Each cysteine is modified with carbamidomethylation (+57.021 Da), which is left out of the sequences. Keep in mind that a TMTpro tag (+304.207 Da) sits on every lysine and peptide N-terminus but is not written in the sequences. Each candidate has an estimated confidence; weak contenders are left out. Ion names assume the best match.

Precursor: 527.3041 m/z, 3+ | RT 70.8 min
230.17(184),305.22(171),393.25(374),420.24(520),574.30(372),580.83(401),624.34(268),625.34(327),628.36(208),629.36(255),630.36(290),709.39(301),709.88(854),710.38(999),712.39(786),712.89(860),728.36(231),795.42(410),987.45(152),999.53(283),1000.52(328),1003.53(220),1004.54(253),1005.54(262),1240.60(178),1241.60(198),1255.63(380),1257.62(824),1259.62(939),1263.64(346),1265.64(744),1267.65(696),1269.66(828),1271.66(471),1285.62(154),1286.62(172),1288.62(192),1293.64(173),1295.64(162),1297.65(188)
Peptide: unassigned
Precursor neutral mass: 1578.890 Da

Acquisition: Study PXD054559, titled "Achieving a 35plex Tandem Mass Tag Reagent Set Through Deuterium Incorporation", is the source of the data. Sample origin: Homo sapiens. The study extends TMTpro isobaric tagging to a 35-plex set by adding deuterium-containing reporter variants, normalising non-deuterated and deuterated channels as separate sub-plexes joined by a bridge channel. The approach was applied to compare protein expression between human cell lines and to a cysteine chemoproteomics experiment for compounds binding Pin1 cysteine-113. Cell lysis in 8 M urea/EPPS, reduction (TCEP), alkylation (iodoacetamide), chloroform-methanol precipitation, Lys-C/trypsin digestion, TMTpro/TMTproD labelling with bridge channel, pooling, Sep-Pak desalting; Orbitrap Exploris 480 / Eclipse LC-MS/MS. Sample conditions: material: cells. Proteolysis was carried out with trypsin. These are HCD spectra.